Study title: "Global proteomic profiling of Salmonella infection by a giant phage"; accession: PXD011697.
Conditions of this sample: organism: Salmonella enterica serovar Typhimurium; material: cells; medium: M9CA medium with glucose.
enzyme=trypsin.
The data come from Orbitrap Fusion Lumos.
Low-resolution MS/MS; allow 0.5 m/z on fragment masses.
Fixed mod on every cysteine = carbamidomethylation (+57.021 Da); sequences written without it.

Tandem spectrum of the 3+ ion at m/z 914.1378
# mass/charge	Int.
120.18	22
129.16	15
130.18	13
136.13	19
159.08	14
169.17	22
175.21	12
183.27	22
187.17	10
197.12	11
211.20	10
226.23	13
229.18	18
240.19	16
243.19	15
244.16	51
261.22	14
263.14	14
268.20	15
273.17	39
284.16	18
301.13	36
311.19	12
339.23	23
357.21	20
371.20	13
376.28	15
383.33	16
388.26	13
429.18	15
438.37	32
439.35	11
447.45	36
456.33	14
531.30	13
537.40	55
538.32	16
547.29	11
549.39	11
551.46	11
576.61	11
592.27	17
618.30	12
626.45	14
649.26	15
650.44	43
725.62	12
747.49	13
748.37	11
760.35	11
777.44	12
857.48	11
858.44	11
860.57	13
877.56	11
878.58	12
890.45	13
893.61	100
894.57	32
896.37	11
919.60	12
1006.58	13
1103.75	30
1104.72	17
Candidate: NWSGFGGALDM[Oxidation]LEENPLPAVAVVIPK 0.99
Modified residues: oxidation on M11
Chemical formula: C125H194N30O37S
Matched intensity: 56%
Neutral mass: 2739.392 Da
Order not shown by the fragments: N1-W2, G4-F5, G7-A8, D10-N15, P18-A19, A21-V22, P25-K26
Fragment annotation: 244.16 -> y2; 357.21 -> y3; 456.33 -> y4; 626.45 -> y6; 725.62 -> y7; 893.61 -> y9; 447.45 -> y9^2; 1006.58 -> y10; 1103.75 -> y11; 301.13 -> b2; 388.26 -> b3; 592.27 -> b5; 649.26 -> b6; 777.44 -> b8; 890.45 -> b9; 129.16 -> y1-H2O; 339.23 -> y3-H2O; 438.37 -> y4-H2O; 537.40 -> y5-H2O; 284.16 -> b2-NH3; 760.35 -> b8-NH3; 273.17 -> a2; 120.18 -> Imm-F; 159.08 -> Imm-W; 439.35 -> y4-H2O isotope; 894.57 -> y9 isotope; 1104.72 -> y11 isotope